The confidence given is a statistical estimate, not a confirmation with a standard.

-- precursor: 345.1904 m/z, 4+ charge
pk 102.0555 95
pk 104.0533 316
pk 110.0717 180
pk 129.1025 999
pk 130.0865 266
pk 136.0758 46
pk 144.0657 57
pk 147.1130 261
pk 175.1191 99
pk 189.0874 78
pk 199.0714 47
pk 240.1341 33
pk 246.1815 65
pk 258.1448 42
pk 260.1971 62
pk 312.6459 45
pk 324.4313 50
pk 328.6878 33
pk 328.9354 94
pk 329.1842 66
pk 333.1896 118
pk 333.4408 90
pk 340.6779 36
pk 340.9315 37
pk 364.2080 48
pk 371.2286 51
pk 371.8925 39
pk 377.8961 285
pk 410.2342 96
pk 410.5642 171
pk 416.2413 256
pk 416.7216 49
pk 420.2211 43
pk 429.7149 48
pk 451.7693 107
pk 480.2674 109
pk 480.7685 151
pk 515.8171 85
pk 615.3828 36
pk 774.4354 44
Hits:
1. MDTKKKEEQLK [high]
Modifications: none
Chemical formula: C58H104N16O20S
Cleavages seen: 7 of 10
Neutral mass: 1376.732 Da
Explained peaks:
pk 102.0555 95 immonium E
pk 104.0533 316 immonium M
pk 110.0717 180 unknown
pk 129.1025 999 y_1-H2O
pk 130.0865 266 y_1-NH3
pk 136.0758 46 unknown
pk 144.0657 57 unknown
pk 147.1130 261 y_1
pk 175.1191 99 unknown
pk 189.0874 78 unknown
pk 199.0714 47 unknown
pk 240.1341 33 unknown
pk 246.1815 65 unknown
pk 258.1448 42 unknown
pk 260.1971 62 y_2
pk 312.6459 45 unknown
pk 324.4313 50 unknown
pk 328.6878 33 unknown
pk 328.9354 94 unknown
pk 329.1842 66 unknown
pk 333.1896 118 unknown
pk 333.4408 90 unknown
pk 340.6779 36 unknown
pk 340.9315 37 p-NH3 4+
pk 364.2080 48 unknown
pk 371.2286 51 y_3-NH3
pk 371.8925 39 unknown
pk 377.8961 285 y_9 3+
pk 410.2342 96 unknown
pk 410.5642 171 unknown
pk 416.2413 256 y_10 3+
pk 416.7216 49 unknown
pk 420.2211 43 unknown
pk 429.7149 48 unknown
pk 451.7693 107 y_7 2+
pk 480.2674 109 unknown
pk 480.7685 151 unknown
pk 515.8171 85 y_8 2+
pk 615.3828 36 unknown
pk 774.4354 44 y_6

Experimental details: Source species: Homo sapiens. K562 nuclei, UV-crosslinked (0.4 J/cm2) or not; serial poly(A) capture, RNase digestion; trypsin; direct injection or SAX pH fractions (or SCX for nuclear/cytoplasmic proteomes); nanoLC C18 180 min, Q Exactive Plus, DDA top12. Recorded for this sample: strain: K562; material: nuclear fraction; extract: total protein; method: nanoLC-MS/MS Q Exactive Plus, data-dependent. Proteins were proteolysed with trypsin. How were the ions fragmented? By HCD.